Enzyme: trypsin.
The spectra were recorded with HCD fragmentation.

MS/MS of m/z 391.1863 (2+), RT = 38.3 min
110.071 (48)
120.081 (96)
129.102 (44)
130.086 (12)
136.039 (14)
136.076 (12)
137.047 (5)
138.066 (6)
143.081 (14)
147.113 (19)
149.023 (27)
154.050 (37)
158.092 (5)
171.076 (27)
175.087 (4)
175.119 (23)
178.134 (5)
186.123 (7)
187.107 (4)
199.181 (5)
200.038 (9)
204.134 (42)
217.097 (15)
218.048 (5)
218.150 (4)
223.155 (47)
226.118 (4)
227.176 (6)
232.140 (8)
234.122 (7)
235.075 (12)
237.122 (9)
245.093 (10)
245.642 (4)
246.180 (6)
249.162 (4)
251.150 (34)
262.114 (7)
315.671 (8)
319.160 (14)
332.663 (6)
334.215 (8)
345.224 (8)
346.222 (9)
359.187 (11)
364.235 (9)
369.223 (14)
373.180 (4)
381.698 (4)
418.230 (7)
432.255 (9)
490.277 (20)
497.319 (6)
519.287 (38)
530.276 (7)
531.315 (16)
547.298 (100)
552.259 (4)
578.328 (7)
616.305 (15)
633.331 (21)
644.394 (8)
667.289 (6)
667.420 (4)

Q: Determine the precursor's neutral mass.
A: 780.358 Da, from (m/z − 1.00728) × 2.

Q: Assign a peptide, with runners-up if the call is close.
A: SM(ox)GPAFR, 0.90

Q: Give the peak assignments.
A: 120.081 is imm F, 158.092 is y1-NH3, 171.076 is b2-CH4SO, 175.119 is y1, 226.118 is internal-GPA, 235.075 is b2, 245.642 is y4++, 359.187 is p-CH4SO++, 490.277 is y4, 530.276 is y5-NH3, 547.298 is y5

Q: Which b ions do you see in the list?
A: b2.